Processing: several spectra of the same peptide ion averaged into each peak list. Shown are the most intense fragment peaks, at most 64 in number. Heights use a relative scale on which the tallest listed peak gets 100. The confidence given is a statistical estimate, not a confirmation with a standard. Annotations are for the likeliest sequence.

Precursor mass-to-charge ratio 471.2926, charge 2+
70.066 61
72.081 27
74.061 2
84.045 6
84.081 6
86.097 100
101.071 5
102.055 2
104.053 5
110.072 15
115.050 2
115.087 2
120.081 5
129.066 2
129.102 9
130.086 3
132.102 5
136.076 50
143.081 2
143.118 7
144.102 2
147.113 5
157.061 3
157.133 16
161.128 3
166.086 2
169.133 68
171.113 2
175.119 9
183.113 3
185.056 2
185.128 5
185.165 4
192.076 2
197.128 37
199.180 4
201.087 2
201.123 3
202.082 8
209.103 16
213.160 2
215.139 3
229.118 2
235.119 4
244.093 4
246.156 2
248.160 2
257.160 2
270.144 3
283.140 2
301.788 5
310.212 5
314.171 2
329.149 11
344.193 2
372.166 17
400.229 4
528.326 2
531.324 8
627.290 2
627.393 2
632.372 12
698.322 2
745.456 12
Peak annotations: 175.119 -> y1; 531.324 -> y5; 632.372 -> y6; 745.456 -> y7; 197.128 -> b2; 310.212 -> b3; 257.160 -> y2-17; 344.193 -> y3-17; 169.133 -> a2; 143.118 -> GI-28 internal; 171.113 -> GI internal; 183.113 -> IS-18 internal; 185.165 -> VL-28 internal; 201.123 -> IS internal; 213.160 -> VL internal; 215.139 -> LT internal; 70.066 -> imm P; 72.081 -> imm V; 74.061 -> imm T; 86.097 -> imm L/I
Best candidate: PVLTGISVR
Probability: 98%
PTMs: none; Formula: C42H76N12O12; Share of listed intensity explained: 59%; Stretches of unproven order: P1-V2, G5-V8

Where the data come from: The material is from Escherichia coli. The fragments were produced by HCD.